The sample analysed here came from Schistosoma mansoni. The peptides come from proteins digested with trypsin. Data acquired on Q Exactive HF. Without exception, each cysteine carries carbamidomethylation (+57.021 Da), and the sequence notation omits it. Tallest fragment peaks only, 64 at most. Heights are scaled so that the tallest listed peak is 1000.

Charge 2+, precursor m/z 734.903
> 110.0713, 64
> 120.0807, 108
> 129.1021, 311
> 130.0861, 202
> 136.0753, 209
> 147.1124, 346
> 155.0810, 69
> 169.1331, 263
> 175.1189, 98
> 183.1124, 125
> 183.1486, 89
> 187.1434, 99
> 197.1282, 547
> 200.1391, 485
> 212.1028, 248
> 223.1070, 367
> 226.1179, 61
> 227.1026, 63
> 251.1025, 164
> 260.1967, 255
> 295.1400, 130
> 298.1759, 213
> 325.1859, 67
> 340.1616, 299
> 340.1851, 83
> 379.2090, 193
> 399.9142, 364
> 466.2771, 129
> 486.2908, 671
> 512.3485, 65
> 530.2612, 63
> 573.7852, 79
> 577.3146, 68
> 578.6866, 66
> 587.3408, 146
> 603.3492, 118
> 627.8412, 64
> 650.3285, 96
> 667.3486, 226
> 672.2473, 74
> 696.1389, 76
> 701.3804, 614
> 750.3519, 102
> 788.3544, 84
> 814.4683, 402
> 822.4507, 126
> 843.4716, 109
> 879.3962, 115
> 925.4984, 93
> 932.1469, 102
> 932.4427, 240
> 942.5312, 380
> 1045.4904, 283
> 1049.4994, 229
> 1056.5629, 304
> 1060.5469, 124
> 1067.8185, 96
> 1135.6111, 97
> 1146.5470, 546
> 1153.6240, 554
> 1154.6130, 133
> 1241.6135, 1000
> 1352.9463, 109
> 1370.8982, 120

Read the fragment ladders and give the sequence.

The precursor m/z of 734.903 at charge 2+ translates to a neutral mass of 1467.791 Da.

From a start of water plus a proton (19.018), the y ions read from the C-terminal end:
y1 147.1124: +128.0946 = K
y2 260.1967: +113.0843 = L/I
y4 486.2908: +226.0941 = a gap, perhaps E + P
y5 587.3408: +101.0500 = T
y6 701.3804: +114.0396 = N
y7 814.4683: +113.0879 = L/I
y8 942.5312: +128.0629 = Q
y9 1056.5629: +114.0317 = N
y10 1153.6240: +97.0611 = P
From the last y ion to the whole peptide (MH+): 315.17 = a gap that this step does not resolve

Reading, N- to C-terminus: (315.17 Da)PNQLNT(226.0941 Da)LK (unresolved stretches are given as masses). Leu and Ile weigh the same, so both are written L.

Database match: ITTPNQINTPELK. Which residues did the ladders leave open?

315.17 Da is ITT, whose residues add up to 315.179.
226.0941 Da is PE, whose residues add up to 226.095.
Peptide mass: 1467.793 Da (calculated).

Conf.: 99%
Labelled peaks:
mz,ion
147.1124,y1
260.1967,y2
486.2908,y4
587.3408,y5
701.3804,y6
814.4683,y7
942.5312,y8
1056.5629,y9
1153.6240,y10
577.3146,y10^2+
627.8412,y11^2+
129.1021,y1-H2O
130.0861,y1-NH3
925.4984,y8-NH3
1135.6111,y10-H2O
197.1282,b2-H2O
298.1759,b3-H2O
187.1434,a2
340.1616,PNQ internal
340.1851,PEL internal
Probable second peptide in the scan: SYAPGLEQQDGFR/2 at m/z 734.35, with y1 175.1189, b2 251.1025, y3 379.2090, y6 750.3519, y7 879.3962, y9 1049.4994, y10 1146.5470